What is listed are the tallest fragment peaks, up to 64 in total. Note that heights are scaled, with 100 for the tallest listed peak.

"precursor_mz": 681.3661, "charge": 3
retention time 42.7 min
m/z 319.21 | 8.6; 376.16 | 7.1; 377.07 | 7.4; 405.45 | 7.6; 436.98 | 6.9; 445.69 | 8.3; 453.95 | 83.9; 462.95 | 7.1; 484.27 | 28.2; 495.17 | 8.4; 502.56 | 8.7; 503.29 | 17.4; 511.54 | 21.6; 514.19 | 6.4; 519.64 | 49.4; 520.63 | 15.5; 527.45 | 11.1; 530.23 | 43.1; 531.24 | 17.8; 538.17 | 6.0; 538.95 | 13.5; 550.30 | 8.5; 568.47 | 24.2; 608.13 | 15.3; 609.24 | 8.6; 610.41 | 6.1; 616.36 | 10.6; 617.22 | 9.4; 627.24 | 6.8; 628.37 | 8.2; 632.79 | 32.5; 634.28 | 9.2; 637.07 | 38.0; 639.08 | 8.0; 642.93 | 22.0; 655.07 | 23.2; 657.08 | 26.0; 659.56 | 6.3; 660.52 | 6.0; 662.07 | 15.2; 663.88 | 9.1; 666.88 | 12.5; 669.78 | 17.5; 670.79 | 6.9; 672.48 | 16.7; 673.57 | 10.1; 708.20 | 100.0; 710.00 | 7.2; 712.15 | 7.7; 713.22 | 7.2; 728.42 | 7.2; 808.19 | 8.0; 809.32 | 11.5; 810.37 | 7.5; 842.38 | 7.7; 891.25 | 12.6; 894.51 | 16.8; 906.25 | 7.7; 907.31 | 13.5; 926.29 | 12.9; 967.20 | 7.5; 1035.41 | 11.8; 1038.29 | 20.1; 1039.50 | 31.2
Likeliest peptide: [TMT6plex]-RQESPPNPPIS[Phospho]PGK[TMT6plex]
Confidence in the match: 0.98
Theoretical neutral mass: 2041.0763 Da
Bonds covered: 6 of 13
Protein match: Activating transcription factor 7-interacting protein 1 (Atf7ip, Q7TT18)
Location: 697-710
Organism: Mus musculus
Measured neutral mass: 2041.076 Da
Residues whose order the peaks leave open: R1-Q2, E3-S4, P5-N7, P9-S11, P12-G13
Fragment assignments:
y1 376.16
y7-H3PO4++ or y6++ 453.95
y7++ 502.56
b2 514.19
b7++ 519.64
y3 530.23
y3 13C 531.24
b8++ 568.47
y10++ 657.08
b11-H3PO4++ 708.20
y6-H3PO4 or b5-H2O 809.32
y6 907.31
b7 1038.29

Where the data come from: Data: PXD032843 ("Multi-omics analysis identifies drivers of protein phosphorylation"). Biological source: Mus musculus. Urea lysis, reduction/alkylation, Lys-C/trypsin digestion, TMT16plex (heart, kidney) or TMT11plex (liver) labelling with pooled reference channel, Fe-NTA phosphopeptide enrichment; nanoLC on Orbitrap Eclipse/Lumos, SPS-MS3, FAIMS. Proteolysis was carried out with trypsin. Peptide fragmentation: CID. Expect fragment mass errors of up to 0.5 m/z.